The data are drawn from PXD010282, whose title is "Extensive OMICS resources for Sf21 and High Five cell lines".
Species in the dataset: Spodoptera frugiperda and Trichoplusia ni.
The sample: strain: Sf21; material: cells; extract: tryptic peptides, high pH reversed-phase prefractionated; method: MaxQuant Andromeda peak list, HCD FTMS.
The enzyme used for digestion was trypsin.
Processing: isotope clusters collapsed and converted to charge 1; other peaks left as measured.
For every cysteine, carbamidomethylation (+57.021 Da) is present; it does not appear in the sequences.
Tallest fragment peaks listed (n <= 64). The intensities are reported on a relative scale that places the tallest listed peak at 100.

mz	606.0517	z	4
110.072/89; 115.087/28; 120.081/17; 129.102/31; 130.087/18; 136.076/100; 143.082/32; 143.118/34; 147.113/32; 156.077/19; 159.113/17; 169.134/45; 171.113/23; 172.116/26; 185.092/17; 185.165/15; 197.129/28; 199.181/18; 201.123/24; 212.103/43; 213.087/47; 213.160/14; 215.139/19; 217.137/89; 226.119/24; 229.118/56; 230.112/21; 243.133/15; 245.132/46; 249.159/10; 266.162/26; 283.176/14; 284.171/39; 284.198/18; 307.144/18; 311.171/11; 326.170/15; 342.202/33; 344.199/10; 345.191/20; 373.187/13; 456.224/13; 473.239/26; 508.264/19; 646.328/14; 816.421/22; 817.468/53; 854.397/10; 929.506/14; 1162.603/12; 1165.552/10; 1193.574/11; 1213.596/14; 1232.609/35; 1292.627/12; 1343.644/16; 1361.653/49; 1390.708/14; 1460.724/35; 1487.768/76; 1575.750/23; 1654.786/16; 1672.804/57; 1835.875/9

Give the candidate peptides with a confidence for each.
1. MLVELYPDVEGGRPIEDSHHK: secure

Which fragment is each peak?
136.076: Y immonium; 110.072: H immonium; 217.137: a2; 1672.804: y15; 1361.653: y12; 245.132: b2; 284.171: y2; 1460.724: y13; 1232.609: y11; 342.202: internal LVE; 147.113: y1; 129.102: y1-18; 473.239: b4; 266.162: y2-18; 1575.750: y14; 508.264: y4; 130.087: y1-17; 1343.644: y12-18; 1654.786: y15-18; 344.199: b3; 1835.875: y16

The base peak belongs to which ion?
The peak at m/z 136.076 is the ion Y immonium, which here means the immonium ion of tyrosine.

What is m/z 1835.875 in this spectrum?
The peak at m/z 1835.875 is the ion y16, which here means the last 16 residues (YPDVEGGRPIEDSHHK), charge 1+.